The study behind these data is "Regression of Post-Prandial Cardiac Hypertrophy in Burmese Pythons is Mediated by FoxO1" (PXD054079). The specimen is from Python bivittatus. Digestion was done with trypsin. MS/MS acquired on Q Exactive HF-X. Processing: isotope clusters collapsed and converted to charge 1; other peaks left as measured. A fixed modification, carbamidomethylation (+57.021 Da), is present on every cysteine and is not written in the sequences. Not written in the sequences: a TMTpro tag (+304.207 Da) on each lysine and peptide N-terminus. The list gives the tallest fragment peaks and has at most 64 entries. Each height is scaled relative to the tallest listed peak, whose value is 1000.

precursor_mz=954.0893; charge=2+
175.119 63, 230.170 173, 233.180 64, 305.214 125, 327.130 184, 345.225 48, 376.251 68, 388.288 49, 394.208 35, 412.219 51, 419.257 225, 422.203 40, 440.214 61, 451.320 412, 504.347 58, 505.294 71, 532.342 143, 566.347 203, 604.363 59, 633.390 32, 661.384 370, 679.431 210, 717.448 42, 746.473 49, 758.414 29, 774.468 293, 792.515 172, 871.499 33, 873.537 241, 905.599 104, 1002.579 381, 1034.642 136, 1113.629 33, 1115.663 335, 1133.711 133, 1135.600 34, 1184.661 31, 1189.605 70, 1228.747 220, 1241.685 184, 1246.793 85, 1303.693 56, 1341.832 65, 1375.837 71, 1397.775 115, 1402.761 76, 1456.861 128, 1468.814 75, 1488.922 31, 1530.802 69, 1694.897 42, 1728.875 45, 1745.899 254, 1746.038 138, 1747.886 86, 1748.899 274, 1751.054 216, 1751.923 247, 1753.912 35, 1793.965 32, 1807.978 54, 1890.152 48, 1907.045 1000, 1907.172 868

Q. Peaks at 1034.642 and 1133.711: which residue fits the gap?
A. It works out to 99.069, which fits valine (V) (residue mass 99.068).

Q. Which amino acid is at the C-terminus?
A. Lysine, symbol K.

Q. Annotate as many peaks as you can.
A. [(1907.17, "parent"), (451.32, "y1"), (1002.58, "b6"), (661.38, "b3"), (1115.66, "b7"), (774.47, "b4"), (873.54, "b5"), (419.26, "b1"), (1228.75, "b8"), (679.43, "y3"), (566.35, "y2"), (792.52, "y4"), (532.34, "b2"), (1034.64, "y6"), (1133.71, "y7"), (1456.86, "b10"), (305.21, "tag ion"), (905.60, "y5"), (1246.79, "y8"), (1375.84, "y9"), (1341.83, "b9"), (504.35, "a2"), (746.47, "a4"), (633.39, "a3"), (1488.92, "y10")]

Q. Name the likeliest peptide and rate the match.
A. NIEIVELLLDK [99%]

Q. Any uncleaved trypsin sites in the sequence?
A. The peptide contains none.